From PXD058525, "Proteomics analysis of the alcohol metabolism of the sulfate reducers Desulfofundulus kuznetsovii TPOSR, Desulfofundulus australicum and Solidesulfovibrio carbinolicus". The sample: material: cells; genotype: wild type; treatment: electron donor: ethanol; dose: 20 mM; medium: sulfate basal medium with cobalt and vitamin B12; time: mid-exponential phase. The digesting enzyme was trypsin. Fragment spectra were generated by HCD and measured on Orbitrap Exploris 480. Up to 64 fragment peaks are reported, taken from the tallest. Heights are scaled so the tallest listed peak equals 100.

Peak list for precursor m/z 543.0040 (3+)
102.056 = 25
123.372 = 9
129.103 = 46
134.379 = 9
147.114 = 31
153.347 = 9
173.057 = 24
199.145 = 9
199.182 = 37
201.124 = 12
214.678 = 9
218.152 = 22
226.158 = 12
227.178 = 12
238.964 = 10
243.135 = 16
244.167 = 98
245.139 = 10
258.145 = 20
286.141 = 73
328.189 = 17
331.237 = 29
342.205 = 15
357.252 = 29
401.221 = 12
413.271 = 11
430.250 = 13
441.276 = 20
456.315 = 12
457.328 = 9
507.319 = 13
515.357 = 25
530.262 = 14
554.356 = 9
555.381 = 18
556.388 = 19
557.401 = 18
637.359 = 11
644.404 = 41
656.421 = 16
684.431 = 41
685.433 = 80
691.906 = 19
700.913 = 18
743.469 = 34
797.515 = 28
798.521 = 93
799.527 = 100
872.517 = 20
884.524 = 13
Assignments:
102.056  E immonium
129.103  y1-H2O
147.114  y1
199.182  a2
201.124  y2-NH3
218.152  y2
227.178  b2
286.141  GVE internal
328.189  VEV internal
331.237  y3
401.221  PFGV internal
430.250  KPFG internal
515.357  y5
530.262  PFGVE internal
644.404  y6
656.421  b6
691.906  y13-H2O++
700.913  y13++
743.469  y7
872.517  y8
884.524  b8
Sequence: LIKPFGVEVEAILAK [99%]
Calculated mass: 1625.9756 Da
Share of listed intensity explained: 41%
Source protein: Chemotaxis protein (C3Y92_13255, A0A4P6HLV4)
Position in protein: 121-135
Measured neutral mass: 1625.990 Da
Order not fixed by the main ion series: K3-G6, A11-I12